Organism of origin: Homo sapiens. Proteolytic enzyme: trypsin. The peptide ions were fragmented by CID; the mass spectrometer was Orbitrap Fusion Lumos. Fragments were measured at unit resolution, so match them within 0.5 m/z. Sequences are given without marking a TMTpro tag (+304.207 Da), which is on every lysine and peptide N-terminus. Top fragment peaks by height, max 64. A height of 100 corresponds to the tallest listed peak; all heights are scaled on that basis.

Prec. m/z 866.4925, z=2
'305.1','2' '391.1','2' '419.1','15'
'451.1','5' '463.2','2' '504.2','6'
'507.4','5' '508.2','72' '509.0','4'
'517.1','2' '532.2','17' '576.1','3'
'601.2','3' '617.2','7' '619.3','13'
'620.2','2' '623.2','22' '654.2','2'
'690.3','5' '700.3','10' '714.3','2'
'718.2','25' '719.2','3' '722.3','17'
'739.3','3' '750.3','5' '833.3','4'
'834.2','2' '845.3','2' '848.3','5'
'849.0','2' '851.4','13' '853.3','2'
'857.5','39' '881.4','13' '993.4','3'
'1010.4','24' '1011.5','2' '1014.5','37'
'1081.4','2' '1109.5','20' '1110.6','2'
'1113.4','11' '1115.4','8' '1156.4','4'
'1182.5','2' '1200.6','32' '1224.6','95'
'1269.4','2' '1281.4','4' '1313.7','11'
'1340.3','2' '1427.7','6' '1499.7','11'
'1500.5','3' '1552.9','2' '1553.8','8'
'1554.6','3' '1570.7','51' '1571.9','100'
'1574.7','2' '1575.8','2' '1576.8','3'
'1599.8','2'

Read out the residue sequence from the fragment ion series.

Precursor m/z 866.4925, charge 2+, neutral mass 1730.970 Da.

y series, read from the C-terminus, starting from water plus a proton (19.018):
y1 451.1: +432.1 = K(+304.21)
y2 508.2: +57.1 = G
y3 623.2: +115.0 = D
y4 722.3: +99.1 = V
y5 851.4: +129.1 = E
y6 1014.5: +163.1 = Y
y7 1113.4: +98.9 = V
y8 1200.6: +87.2 = S
y9 1313.7: +113.1 = L/I
Last y ion to MH+: 418.3 = N with the terminal +304.21

b-ion ladder, read starting at the N-terminus, from a single proton (1.007):
b1 419.1: +418.1 = N with the terminal +304.21
b2 532.2: +113.1 = L/I
b3 619.3: +87.1 = S
b4 718.2: +98.9 = V
b5 881.4: +163.2 = Y
b6 1010.4: +129.0 = E
b7 1109.5: +99.1 = V
b8 1224.6: +115.1 = D
b9 1281.4: +56.8 = G
Interval from the last b ion to the full peptide (MH+ less H2O): 432.6 = K(+304.21)

This spectrum was matched to NISVYEVDGK, which has a computed mass of 1730.970 Da. The ladders do not distinguish L from I.

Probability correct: 99%
Peaks accounted for:
451.1 → y1+ +K
508.2 → y2+ +G
623.2 → y3+ +D
722.3 → y4+ +V
851.4 → y5+ +E
1014.5 → y6+ +Y
1113.4 → y7+ +V
1200.6 → y8+ +S
1313.7 → y9+ +I
419.1 → b1+ +N
532.2 → b2+ +I
619.3 → b3+ +S
718.2 → b4+ +V
881.4 → b5+ +Y
1010.4 → b6+ +E
1109.5 → b7+ +V
1224.6 → b8+ +D
1281.4 → b9+ +G
833.3 → y5-H2O+
700.3 → b4-H2O+
993.4 → b6-NH3+
504.2 → a2+
690.3 → a4+
857.5 → prec-H2O++
620.2 → b3+ 13C
719.2 → b4+ 13C
1011.5 → b6+ 13C
1110.6 → b7+ 13C